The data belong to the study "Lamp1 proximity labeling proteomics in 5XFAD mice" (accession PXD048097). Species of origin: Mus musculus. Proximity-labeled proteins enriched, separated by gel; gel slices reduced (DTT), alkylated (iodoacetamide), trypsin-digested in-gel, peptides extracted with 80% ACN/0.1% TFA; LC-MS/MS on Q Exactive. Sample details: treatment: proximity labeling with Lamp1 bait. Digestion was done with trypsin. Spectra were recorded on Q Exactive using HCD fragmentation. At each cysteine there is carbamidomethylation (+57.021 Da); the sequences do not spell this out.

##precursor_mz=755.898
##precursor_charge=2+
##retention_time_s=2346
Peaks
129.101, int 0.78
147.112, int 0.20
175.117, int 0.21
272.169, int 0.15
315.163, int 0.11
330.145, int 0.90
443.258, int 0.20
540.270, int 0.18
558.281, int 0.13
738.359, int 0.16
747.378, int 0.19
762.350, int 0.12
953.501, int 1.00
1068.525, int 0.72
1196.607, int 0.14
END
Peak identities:
- 175.117: y1 +R
- 953.501: y8
- 1068.525: y9 +N(+0.98)
- 1196.607: y10 +K
- 315.163: b3 +KGE
- 443.258: b4 +K
- 558.281: b5 +N(+0.98)
- 540.270: b5-H2O
- 747.378: precursor-NH3++
Candidate: KGEKN(+0.98)TIVTSYNR
Probability: 90%
Other contenders: none close
Mods: deamidation on N5; Monoisotopic mass: 1509.7787 Da; Share of listed intensity explained: 55%; Protein: Aconitate hydratase, mitochondrial (Aco2, Q99KI0); Residues whose order the peaks leave open: K1-E3, T6-N12